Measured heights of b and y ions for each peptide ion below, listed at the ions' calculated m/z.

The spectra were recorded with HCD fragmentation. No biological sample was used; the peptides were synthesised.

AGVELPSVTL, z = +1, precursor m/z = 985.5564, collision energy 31
228.134 15 b3
233.150 7 y2
332.218 6 y3
357.177 36 b4
419.250 3 y4
470.261 22 b5
516.303 100 y5
567.314 4 b6
629.387 11 y6
654.346 5 b7
753.414 7 b8
854.462 3 b9

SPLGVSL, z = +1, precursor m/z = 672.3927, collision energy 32
185.092 27 b2
219.134 19 y2
298.176 29 b3
355.198 100 b4
454.266 68 b5
488.308 8 y5
541.298 9 b6

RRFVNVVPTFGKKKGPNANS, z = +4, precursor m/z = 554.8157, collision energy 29
106.050 23 y1
220.093 24 y2
291.130 3 y3
337.198 5 b5^2
386.732 22 b6^2
408.222 7 y8^2
436.267 79 b7^2
449.246 2 y13^3
472.270 7 y9^2
484.793 4 b8^2
500.780 18 y10^2
510.640 31 b13^3
535.317 100 b9^2
553.339 34 b14^3
559.247 10 y6
572.346 12 b15^3
574.315 6 y11^2
604.697 6 b16^3
608.851 37 b10^2
637.362 53 b11^2
642.711 33 b17^3
666.390 98 b18^3
673.365 28 y13^2
687.342 14 y7
701.409 30 b12^2
704.404 30 b19^3
765.457 5 b13^2
815.437 16 y8
871.526 4 b7
1000.553 5 y10

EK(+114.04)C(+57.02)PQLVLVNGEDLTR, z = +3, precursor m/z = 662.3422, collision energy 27
175.119 10 y1
372.188 12 b2
379.169 23 b5^2
389.251 14 y3
435.711 70 b6^2
485.245 37 b7^2
504.278 14 y4
532.218 14 b3
541.787 15 b8^2
633.320 8 y5
690.342 63 y6
757.330 35 b5
804.385 100 y7
870.414 66 b6
903.453 74 y8
969.482 63 b7
1016.537 61 y9
1082.566 28 b8
1115.605 11 y10

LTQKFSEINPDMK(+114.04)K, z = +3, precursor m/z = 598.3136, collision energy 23
147.113 3 y1
215.139 13 b2
343.198 1 b3
366.689 58 y5^2
389.251 3 y2
417.721 6 b7^2
423.711 21 y6^2
474.263 8 b8^2
480.253 2 y7^2
520.291 7 y3
531.285 22 b9^2
588.290 2 y9^2
618.361 2 b5
635.318 9 y4
637.325 2 b11^2
661.824 2 y10^2
705.393 2 b6
725.872 4 y11^2
732.371 100 y5
789.901 14 y12^2
823.914 2 b13^2
834.436 34 b7
840.425 18 y13^2
846.414 24 y6
947.520 25 b8
1061.563 15 b9

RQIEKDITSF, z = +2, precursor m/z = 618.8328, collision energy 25
166.086 44 y1
253.118 67 y2
354.166 44 y3
385.711 33 b6^2
398.251 22 b3
442.253 44 b7^2
467.250 11 y4
492.777 78 b8^2
527.294 89 b4
536.293 100 b9^2
655.389 22 b5
770.416 78 b6
883.500 100 b7
984.547 44 b8

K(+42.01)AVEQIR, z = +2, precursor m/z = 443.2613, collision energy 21
175.119 11 y1
242.150 57 b2
288.203 7 y2
341.218 27 b3
416.262 13 y3
470.261 4 b4
545.304 44 y4
598.320 3 b5
644.373 100 y5
711.404 3 b6
715.410 32 y6

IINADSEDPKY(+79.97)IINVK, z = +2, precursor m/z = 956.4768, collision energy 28
147.113 12 y1
227.175 11 b2
246.181 21 y2
341.218 23 b3
360.224 28 y3
412.255 10 b4
473.308 10 y4
527.282 10 b5
527.788 7 y8^2
614.314 7 b6
693.339 20 y11^2
750.853 9 y12^2
786.371 25 y13^2
833.890 7 b14^2
843.393 71 y14^2
858.384 23 b8
899.935 21 y15^2
1054.570 100 y8
1083.532 10 b10
1169.597 25 y9
1326.561 10 b11
1385.671 27 y11
1439.645 12 b12
1552.729 10 b13

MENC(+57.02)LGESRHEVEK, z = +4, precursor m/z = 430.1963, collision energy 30
147.113 21 y1
261.090 13 b2
276.155 7 y2
357.512 2 y9^3
375.133 10 b3
375.224 5 y3
442.733 21 y7^2
448.551 1 y11^3
507.254 14 y8^2
535.164 19 b4
535.765 100 y9^2
592.307 18 y10^2
641.325 3 y5
672.322 9 y11^2
729.344 2 y12^2
884.458 1 y7

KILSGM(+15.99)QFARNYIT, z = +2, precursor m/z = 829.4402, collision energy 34
120.066 25 y1
233.150 17 y2
242.186 100 b2
355.270 100 b3
442.302 25 b4
499.324 8 b5
574.816 17 b10^2
631.837 67 b11^2
666.357 42 y5
713.369 67 b12^2
737.394 67 y6
769.911 33 b13^2
774.418 8 b7
884.462 50 y7
1012.521 58 y8
1159.556 17 y9
1216.578 33 y10
1303.610 75 y11
1416.694 67 y12
1529.778 17 y13

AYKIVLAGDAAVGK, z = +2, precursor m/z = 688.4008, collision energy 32
147.113 7 y1
204.134 26 y2
235.108 6 b2
303.203 25 y3
363.203 20 b3
374.240 15 y4
445.277 22 y5
476.287 70 b4
560.304 4 y6
571.351 18 y12^2
575.355 27 b5
617.325 31 y7
688.362 100 y8
759.476 6 b7
801.446 65 y9
900.515 90 y10
931.525 3 b9
1002.562 4 b10
1013.599 51 y11
1073.599 4 b11
1141.694 7 y12
1172.667 2 b12

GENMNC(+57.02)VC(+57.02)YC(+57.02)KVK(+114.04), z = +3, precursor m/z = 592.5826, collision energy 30
187.071 65 b2
261.156 58 y1
301.114 43 b3
360.224 21 y2
432.155 6 b4
486.225 27 y6^2
488.319 37 y3
615.775 17 y8^2
648.350 59 y4
672.797 10 y9^2
706.228 12 b6
738.317 27 y10^2
795.338 10 y11^2
805.297 6 b7
811.413 79 y5
971.444 100 y6
1070.512 32 y7
1230.543 11 y8
1344.586 6 y9

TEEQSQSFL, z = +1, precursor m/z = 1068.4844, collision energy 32
132.102 2 y1
231.098 100 b2
279.170 17 y2
360.140 79 b3
366.202 12 y3
488.199 61 b4
494.261 12 y4
575.231 50 b5
581.293 4 y5
703.289 13 b6
709.352 3 y6
790.321 21 b7

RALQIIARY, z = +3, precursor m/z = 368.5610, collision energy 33
182.081 7 y1
228.146 40 b2
338.182 6 y2
341.230 76 b3
409.219 93 y3
469.288 98 b4
522.303 100 y4
582.372 15 b5
635.388 31 y5